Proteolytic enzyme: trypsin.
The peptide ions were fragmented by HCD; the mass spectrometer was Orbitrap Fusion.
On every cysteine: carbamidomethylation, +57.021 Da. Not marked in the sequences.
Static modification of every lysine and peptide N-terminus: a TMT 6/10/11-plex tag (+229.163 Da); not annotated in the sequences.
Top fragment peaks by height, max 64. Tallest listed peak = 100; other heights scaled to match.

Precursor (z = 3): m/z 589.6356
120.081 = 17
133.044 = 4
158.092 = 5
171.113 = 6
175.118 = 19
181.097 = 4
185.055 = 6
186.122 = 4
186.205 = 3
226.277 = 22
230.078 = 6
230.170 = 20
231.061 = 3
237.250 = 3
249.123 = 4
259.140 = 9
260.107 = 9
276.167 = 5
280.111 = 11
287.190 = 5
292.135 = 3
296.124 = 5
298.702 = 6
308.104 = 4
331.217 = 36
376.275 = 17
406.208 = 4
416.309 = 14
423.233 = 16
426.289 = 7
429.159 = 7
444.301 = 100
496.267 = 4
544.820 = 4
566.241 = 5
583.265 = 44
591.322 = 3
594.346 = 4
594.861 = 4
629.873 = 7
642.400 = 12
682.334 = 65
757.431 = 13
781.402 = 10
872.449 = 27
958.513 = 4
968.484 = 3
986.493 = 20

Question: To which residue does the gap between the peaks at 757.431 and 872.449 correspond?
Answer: The interval measures 115.018 and matches aspartate (D), residue mass 115.027.

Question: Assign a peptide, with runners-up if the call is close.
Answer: TIPTDDNVVCFTR
Match confidence: 99%

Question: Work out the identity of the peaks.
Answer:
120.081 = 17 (immonium F)
133.044 = 4 (immonium C(cam))
158.092 = 5 (y1-NH3)
171.113 = 6 (?)
175.118 = 19 (y1)
181.097 = 4 (?)
185.055 = 6 (?)
186.122 = 4 (?)
186.205 = 3 (?)
226.277 = 22 (?)
230.078 = 6 (int(DN))
230.170 = 20 (tag ion)
231.061 = 3 (int(DD))
237.250 = 3 (?)
249.123 = 4 (int(FT))
259.140 = 9 (y2-NH3)
260.107 = 9 (int(VC))
276.167 = 5 (y2)
280.111 = 11 (int(CF-CO))
287.190 = 5 (?)
292.135 = 3 (y4^2)
296.124 = 5 (?)
298.702 = 6 (?)
308.104 = 4 (int(CF))
331.217 = 36 (b1)
376.275 = 17 (?)
406.208 = 4 (y3-NH3)
416.309 = 14 (a2)
423.233 = 16 (y3)
426.289 = 7 (b2-H2O)
429.159 = 7 (int(PTDD))
444.301 = 100 (b2)
496.267 = 4 (?)
544.820 = 4 (?)
566.241 = 5 (y4-NH3)
583.265 = 44 (y4)
591.322 = 3 (?)
594.346 = 4 (?)
594.861 = 4 (?)
629.873 = 7 (?)
642.400 = 12 (b4)
682.334 = 65 (y5)
757.431 = 13 (b5)
781.402 = 10 (y6)
872.449 = 27 (b6)
958.513 = 4 (?)
968.484 = 3 (b7-H2O)
986.493 = 20 (b7)

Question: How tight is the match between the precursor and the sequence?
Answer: The calculated m/z equals 589.6363; accordingly, the error equals -1.2 ppm.

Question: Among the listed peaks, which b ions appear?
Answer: b1, b2, b4, b5, b6 and b7.

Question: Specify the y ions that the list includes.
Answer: y1, y2, y3, y4, y5 and y6.